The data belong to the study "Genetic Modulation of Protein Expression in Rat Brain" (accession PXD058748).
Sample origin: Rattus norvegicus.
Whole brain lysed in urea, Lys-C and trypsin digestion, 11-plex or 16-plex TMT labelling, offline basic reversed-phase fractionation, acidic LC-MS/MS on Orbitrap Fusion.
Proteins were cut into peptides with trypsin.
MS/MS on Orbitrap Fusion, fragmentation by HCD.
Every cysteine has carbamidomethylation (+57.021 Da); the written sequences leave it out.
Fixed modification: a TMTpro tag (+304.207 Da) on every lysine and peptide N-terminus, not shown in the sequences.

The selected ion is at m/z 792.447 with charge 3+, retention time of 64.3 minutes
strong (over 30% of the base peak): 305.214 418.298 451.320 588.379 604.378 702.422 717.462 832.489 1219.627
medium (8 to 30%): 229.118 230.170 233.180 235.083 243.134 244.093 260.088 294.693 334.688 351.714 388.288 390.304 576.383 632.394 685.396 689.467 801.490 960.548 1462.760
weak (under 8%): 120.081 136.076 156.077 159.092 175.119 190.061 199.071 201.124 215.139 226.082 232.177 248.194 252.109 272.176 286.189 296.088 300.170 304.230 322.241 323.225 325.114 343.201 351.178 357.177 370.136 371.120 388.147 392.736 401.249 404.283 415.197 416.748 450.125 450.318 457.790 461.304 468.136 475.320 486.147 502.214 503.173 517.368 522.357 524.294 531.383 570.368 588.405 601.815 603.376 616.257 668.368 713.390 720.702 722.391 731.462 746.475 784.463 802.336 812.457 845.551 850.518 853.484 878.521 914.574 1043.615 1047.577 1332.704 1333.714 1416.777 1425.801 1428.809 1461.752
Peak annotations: [(159.092, "immonium W"), (201.124, "int. ID-CO"), (215.139, "int. IE-CO"), (229.118, "int. ID"), (243.134, "int. IE"), (244.093, "int. DQ"), (252.109, "int. NH"), (260.088, "int. SGD"), (272.176, "int. WI-CO"), (294.693, "y2 2+"), (300.170, "int. WI"), (305.214, "cleaved tag"), (343.201, "y3-NH3 2+"), (351.178, "int. VNH"), (351.714, "y3 2+"), (357.177, "int. IDQ"), (388.147, "int. DQSG"), (390.304, "a1"), (392.736, "y4-NH3 2+"), (401.249, "y4 2+"), (415.197, "int. WID"), (418.298, "b1"), (451.320, "y1"), (457.790, "y5 2+"), (570.368, "y2-H2O"), (576.383, "a2"), (588.379, "y2"), (604.378, "b2"), (685.396, "y3-NH3"), (689.467, "a3"), (702.422, "y3"), (717.462, "b3"), (784.463, "y4-NH3"), (801.490, "y4"), (832.489, "b4"), (914.574, "y5"), (960.548, "b5"), (1043.615, "y6"), (1047.577, "b6"), (1219.627, "b8"), (1332.704, "b9"), (1333.714, "b9 isotope"), (1461.752, "b10"), (1462.760, "b10 isotope")]
Call: LWIDQSGDIEIVNHK
Reliability: 99%
Cleavages seen: 13 of 14
Source protein: Oxysterol-binding protein (Osbp2, D3ZHG4)
Precursor neutral mass: 2374.319 Da
Residues the ladder does not order: G7-D8